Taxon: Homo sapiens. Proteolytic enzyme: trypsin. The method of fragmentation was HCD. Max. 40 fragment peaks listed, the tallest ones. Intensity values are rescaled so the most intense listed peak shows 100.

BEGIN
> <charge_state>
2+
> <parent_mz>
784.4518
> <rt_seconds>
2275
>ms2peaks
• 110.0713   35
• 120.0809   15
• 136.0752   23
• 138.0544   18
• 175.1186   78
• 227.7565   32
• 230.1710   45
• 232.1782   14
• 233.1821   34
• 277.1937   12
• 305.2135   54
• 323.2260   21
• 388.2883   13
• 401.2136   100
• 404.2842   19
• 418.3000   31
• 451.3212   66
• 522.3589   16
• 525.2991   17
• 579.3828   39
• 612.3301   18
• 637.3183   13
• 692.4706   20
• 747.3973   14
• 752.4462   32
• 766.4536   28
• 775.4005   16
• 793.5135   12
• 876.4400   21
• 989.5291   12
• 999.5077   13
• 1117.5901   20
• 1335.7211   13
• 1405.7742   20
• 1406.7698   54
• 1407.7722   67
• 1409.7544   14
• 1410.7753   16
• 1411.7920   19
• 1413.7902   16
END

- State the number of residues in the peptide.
  8 residues long.

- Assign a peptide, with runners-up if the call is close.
  [TMTpro]-GYSYTLQK[TMTpro]
Match probability: 0.99

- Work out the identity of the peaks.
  {"136.08": "imm(Y)", "305.21": "cleaved tag", "451.32": "y1", "525.30": "b2", "579.38": "y2", "612.33": "b3", "692.47": "y3", "747.40": "a4", "775.40": "b4", "793.51": "y4", "876.44": "b5", "989.53": "b6", "1117.59": "b7"}

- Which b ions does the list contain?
  b2, b3, b4, b5, b6 and b7.

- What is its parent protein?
  Periplakin (PPL, O60437), residues 420 to 427.

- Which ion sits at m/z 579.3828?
  The peak at m/z 579.3828 belongs to y2, i.e. the last 2 residues (QK), charge 1+.

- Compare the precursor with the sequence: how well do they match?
  Calc. m/z 784.4524, error -0.8 ppm.